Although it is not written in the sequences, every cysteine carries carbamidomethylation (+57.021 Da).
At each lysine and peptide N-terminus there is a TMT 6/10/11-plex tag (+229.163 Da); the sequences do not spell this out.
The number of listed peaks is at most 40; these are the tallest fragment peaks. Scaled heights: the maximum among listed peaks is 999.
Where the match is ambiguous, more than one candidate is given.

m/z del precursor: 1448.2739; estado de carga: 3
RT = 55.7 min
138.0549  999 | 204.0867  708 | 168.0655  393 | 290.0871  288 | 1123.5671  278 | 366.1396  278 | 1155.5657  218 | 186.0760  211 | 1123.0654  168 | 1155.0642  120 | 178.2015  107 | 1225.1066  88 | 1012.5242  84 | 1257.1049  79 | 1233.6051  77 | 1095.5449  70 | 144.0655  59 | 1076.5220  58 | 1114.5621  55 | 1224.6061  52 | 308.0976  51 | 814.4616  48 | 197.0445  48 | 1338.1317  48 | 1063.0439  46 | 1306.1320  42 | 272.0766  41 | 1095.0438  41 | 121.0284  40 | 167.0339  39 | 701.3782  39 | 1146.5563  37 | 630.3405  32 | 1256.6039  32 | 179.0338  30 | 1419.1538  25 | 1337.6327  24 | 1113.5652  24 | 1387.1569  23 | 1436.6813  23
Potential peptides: {"GTAGNALM(+15.99)DGASQLVGEN(+2236.76)R": "strong"}
Calculated mass: 4341.7997 Da | Mass error: +0.0 ppm | Explained intensity: 74% | Precursor neutral mass: 4341.800 Da | Stretches of unproven order: G1-N5, M8-D9, G10-R19
Interpreted peaks: HexNAc fragment 138.0549 | HexNAc 204.0867 | HexNAc-2H2O 168.0655 | NeuGc-H2O 290.0871 | HexHexNAc 366.1396 | Y1++ isotope 1155.5657 | HexNAc-H2O 186.0760 | Y1++ 1155.0642 | y10-H2O 1012.5242 | Y2++ isotope 1257.1049 | HexNAc fragment 144.0655 | b9 1076.5220 | NeuGc 308.0976 | b7 814.4616 | Y3++ isotope 1338.1317 | b6 701.3782 | b5 630.3405 | Y2++ 1256.6039 | Y3++ 1337.6327

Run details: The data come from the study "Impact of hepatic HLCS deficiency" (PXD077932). The origin of the sample is Mus musculus. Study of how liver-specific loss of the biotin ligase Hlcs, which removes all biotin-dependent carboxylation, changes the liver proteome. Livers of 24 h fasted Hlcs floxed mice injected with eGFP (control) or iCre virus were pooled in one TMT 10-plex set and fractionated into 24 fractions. Proteins were cut into peptides with trypsin. Mass spectrometer: Orbitrap Fusion Lumos. Fragmentation method: HCD.